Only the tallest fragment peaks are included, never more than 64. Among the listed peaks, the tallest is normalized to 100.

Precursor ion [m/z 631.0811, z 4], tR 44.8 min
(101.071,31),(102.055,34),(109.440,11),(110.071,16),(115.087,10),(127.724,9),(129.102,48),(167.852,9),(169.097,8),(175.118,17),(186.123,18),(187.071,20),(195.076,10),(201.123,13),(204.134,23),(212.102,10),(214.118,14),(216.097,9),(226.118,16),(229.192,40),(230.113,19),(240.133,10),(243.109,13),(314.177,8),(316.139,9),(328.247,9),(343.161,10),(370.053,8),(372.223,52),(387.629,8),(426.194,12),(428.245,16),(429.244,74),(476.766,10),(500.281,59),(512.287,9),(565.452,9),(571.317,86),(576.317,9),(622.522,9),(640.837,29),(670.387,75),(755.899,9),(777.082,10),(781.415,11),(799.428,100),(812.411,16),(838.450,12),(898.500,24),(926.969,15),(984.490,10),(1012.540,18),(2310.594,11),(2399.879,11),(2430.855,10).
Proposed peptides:
- RRVENSIPAAGETQNVEVAAGPAGK | very high
Modifications: none; Theoretical neutral mass: 2520.3045 Da; Intensity explained: 77%; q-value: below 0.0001; Precursor neutral mass: 2520.295 Da; Order not shown by the fragments: R1-I7, A10-G11, T13-Q14, P22-A23, G24-K25
Identified fragments: {"101.071": "immonium Q", "102.055": "immonium E", "129.102": "y1-18", "169.097": "PA internal", "186.123": "y2-18", "187.071": "GE internal", "201.123": "SI internal", "204.134": "y2", "212.102": "TQ-18 internal", "214.118": "NV internal", "226.118": "AGP internal", "230.113": "TQ internal", "240.133": "PAA internal", "243.109": "QN internal", "343.161": "VEN internal", "372.223": "y4", "426.194": "PAAGE internal", "428.245": "b7^2+", "429.244": "y5", "476.766": "b8^2+", "500.281": "y6", "512.287": "b9^2+", "571.317": "y7", "576.317": "b11^2+", "640.837": "b12^2+", "670.387": "y8", "781.415": "y9-18", "799.428": "y9", "812.411": "b15^2+", "838.450": "b7-17", "898.500": "y10", "1012.540": "y11"}

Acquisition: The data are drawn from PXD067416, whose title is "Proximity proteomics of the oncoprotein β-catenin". Sample origin: Homo sapiens. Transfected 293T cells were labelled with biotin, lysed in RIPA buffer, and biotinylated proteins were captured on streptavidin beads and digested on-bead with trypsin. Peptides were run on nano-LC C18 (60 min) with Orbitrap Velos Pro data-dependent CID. The peptides come from proteins digested with trypsin. Instrument: LTQ Orbitrap Velos (fragmentation by HCD).